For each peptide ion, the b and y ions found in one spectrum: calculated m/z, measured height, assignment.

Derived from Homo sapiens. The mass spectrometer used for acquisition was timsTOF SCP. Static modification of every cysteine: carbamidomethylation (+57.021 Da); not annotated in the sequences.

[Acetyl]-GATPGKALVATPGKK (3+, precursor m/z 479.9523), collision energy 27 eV
275.208|52 (y2+);301.187|35 (y6++);332.229|53 (y3+)
350.721|57 (y7++);429.282|100 (y4+);530.330|34 (y5+)
554.293|33 (b6+);601.367|60 (y6+);646.372|29 (b14++)
700.435|89 (y7+);813.519|50 (y8+);837.483|30 (b9+)
884.556|36 (y9+)

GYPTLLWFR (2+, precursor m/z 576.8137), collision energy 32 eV
322.187|37 (y2+);508.267|100 (y3+);532.277|48 (b5+)
621.351|59 (y4+);645.361|34 (b6+);734.435|86 (y5+)
835.482|80 (y6+);932.535|91 (y7+)

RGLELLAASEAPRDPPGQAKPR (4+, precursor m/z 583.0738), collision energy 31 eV
272.172|6 (y2+);327.214|34 (b3+);341.716|38 (b6++)
377.222|42 (y7++);377.235|35 (b7++);400.267|27 (y3+)
412.753|24 (b8++);425.748|35 (y8++);456.257|58 (b4+)
456.269|33 (b9++);471.304|19 (y4+);483.262|21 (y9++)
556.309|25 (b11++);569.341|96 (b5+);599.362|20 (y5+)
609.839|30 (y11++);645.357|29 (y12++);656.384|53 (y6+)
682.425|39 (b6+);709.879|20 (y13++);740.399|57 (b14++)
753.395|34 (y14++);753.437|19 (y7+);753.462|35 (b7+)
788.913|57 (y15++);788.926|24 (b15++);824.432|100 (y16++)
824.499|40 (b8+);850.489|22 (y8+);865.963|26 (b17++)
880.974|17 (y17++);911.531|30 (b9+);929.992|27 (b18++)
965.511|3 (b19++)

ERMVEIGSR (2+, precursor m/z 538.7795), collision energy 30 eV
286.151|59 (b2+);319.172|65 (y3+);417.191|100 (b3+)
432.257|93 (y4+);516.260|57 (b4+);561.299|60 (y5+)
645.302|51 (b5+);660.367|74 (y6+);758.387|60 (b6+)
791.408|62 (y7+);815.408|28 (b7+);902.440|56 (b8+)

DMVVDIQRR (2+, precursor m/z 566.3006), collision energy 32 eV
247.075|100 (b2+);331.220|31 (y2+);346.143|80 (b3+)
445.212|64 (b4+);560.238|31 (b5+);572.363|44 (y4+)
687.390|54 (y5+);786.458|57 (y6+);885.526|26 (y7+)
957.482|19 (b8+)

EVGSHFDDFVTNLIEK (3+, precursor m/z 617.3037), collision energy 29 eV
276.155|41 (y2+);359.211|100 (y6++);389.239|73 (y3+)
408.745|96 (y7++);502.324|44 (y4+);597.306|99 (y10++)
616.366|36 (y5+);657.299|54 (b6+);717.414|56 (y6+)
731.336|22 (b13++);816.483|54 (y7+);860.931|71 (y15++)
887.353|41 (b8+);1034.421|42 (b9+)

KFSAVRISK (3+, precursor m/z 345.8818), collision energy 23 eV
337.221|47 (y6++);380.737|48 (y7++);434.240|39 (b4+)
445.266|66 (b8++);454.272|52 (y8++);503.330|42 (y4+)
533.308|35 (b5+);602.398|100 (y5+);673.436|50 (y6+)
760.468|78 (y7+)

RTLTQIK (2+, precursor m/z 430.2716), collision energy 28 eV
258.156|65 (b2+);260.197|64 (y2+);371.240|45 (b3+)
472.288|54 (b4+);489.303|46 (y4+);600.346|100 (b5+)
602.387|46 (y5+);713.430|48 (b6+)

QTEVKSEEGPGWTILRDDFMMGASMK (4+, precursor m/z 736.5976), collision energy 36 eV
365.185|45 (y3+);436.222|46 (y4+);493.244|48 (y5+)
571.770|71 (b11++);624.284|42 (y6+);644.778|61 (y11++)
664.810|60 (b12++);701.320|100 (y12++);755.325|29 (y7+)
757.862|74 (y13++);802.394|91 (b7+);808.386|88 (y14++)
901.425|99 (y15++);902.393|42 (y8+);929.936|73 (y16++)
931.437|38 (b8+);978.462|23 (y17++);988.458|69 (b9+)
1017.420|17 (y9+);1333.615|8 (b24++)

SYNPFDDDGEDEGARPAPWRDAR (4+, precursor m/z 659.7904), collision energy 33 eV
246.156|76 (y2+);251.103|74 (b2+);365.146|100 (b3+)
462.198|87 (b4+);562.807|56 (y9++);626.837|53 (y11++)
691.358|48 (y12++);800.416|31 (y6+);813.393|73 (y14++)
841.903|82 (y15++);899.417|67 (y16++);956.930|40 (y17++)
968.506|53 (y8+);1014.444|34 (y18++)

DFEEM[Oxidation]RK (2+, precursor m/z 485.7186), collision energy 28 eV
263.103|43 (b2+);303.214|48 (y2+);392.145|51 (b3+)
450.249|55 (y3+);521.188|12 (b4+);579.292|49 (y4+)
708.334|100 (y5+);824.324|58 (b6+);855.403|34 (y6+)

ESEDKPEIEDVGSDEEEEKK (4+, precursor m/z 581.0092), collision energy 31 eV
275.208|33 (y2+);331.671|29 (y5++);396.193|34 (y6++)
404.250|19 (y3+);453.706|42 (y7++);461.151|25 (b4+)
497.222|39 (y8++);525.733|100 (y9++);533.293|14 (y4+)
575.267|22 (y10++);632.781|39 (y11++);662.336|18 (y5+)
686.299|14 (b6+);697.302|36 (y12++);753.844|23 (y13++)
791.378|28 (y6+);815.342|18 (b7+);818.365|27 (y14++)
866.892|39 (y15++);906.405|24 (y7+);988.453|24 (y17++)
993.437|12 (y8+);1050.459|28 (y9+);1149.527|18 (y10+)
1172.495|20 (b10+)